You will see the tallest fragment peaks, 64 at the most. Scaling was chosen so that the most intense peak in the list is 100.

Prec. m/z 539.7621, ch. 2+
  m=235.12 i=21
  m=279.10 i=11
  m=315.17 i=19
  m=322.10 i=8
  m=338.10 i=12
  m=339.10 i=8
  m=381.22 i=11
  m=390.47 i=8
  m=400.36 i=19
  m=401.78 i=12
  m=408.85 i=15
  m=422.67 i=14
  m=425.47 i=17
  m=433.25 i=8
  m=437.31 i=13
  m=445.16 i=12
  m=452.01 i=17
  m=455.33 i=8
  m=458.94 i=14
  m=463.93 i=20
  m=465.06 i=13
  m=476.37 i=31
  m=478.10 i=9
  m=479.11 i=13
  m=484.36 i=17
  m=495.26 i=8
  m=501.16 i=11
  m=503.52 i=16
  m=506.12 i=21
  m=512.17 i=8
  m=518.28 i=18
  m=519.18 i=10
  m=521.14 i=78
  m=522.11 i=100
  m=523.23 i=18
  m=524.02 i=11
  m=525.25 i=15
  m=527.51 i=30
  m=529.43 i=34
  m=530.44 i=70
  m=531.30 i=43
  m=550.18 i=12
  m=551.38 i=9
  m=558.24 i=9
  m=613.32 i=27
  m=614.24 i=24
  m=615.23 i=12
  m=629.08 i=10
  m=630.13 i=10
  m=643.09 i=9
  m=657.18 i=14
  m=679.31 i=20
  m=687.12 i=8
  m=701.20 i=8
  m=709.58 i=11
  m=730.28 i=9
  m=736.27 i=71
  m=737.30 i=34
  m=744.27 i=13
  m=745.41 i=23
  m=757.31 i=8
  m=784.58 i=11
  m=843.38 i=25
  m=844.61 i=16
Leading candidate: GGDIGELDFR (confident)
PTMs: none | Chemical formula: C46H71N13O17 | Theoretical neutral mass: 1077.5091 Da | Intensity explained: 27% | Protein match: Zeta-carotene desaturase (KP509_37G066700, A0A8T2Q9I9) | Taxon: Ceratopteris richardii | Precursor neutral mass: 1077.510 Da | Stretches of unproven order: G1-D3, F9-R10
Labelled peaks:
- 315.17: a_4
- 322.10: y_2
- 400.36: b_5
- 425.47: y_7²⁺
- 437.31: y_3
- 512.17: b_6-NH3
- 529.43: b_6
- 530.44: prec-H2O²⁺
- 550.18: y_4
- 679.31: y_5
- 736.27: y_6
- 737.30: y_6 isotope
- 757.31: b_8

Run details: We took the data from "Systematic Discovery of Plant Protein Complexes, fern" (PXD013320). Sample species: Ceratopteris richardii. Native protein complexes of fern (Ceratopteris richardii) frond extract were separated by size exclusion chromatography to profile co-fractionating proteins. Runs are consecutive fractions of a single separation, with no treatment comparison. Protease for the digest: trypsin. MS used: Orbitrap Fusion. MS2 resolution: low (0.5 m/z tolerance).